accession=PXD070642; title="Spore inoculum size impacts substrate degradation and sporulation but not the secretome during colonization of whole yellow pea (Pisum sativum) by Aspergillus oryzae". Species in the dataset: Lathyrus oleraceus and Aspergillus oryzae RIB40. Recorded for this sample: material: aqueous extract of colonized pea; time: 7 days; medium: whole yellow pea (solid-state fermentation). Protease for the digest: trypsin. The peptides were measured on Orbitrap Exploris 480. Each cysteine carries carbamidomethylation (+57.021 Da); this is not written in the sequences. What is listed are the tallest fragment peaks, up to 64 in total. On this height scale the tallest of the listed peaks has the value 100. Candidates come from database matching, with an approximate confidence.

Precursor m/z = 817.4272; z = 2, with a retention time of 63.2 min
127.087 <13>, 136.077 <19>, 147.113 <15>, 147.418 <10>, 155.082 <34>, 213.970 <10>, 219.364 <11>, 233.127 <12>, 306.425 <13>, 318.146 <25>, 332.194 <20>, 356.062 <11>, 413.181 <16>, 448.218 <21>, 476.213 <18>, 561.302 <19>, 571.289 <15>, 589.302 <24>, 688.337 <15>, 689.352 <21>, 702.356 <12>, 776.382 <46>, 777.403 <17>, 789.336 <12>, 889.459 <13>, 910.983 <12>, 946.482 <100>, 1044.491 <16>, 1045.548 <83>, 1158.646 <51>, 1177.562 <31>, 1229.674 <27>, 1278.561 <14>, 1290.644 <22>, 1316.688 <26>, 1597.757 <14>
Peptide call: GPYSAIVGISLEDGQK
Confidence in the match: 99%
Mods: none; Elemental formula: C72H116N18O25; Calculated monoisotopic mass: 1632.8359 Da; Backbone bonds with an ion: 11 of 15; Protein: probable leucine aminopeptidase 2 (lap2, Q2ULM2); Position in protein: 187-202; Neutral mass: 1632.840 Da
Matched peaks:
a2	127.087
immonium Y	136.077
y1	147.113
b2	155.082
b3	318.146
y3	332.194
a5	448.218
b5	476.213
a6	561.302
b6-H2O	571.289
b6	589.302
y6	689.352
y7	776.382
y8	889.459
y9	946.482
y10	1045.548
y11	1158.646
y12	1229.674
y13	1316.688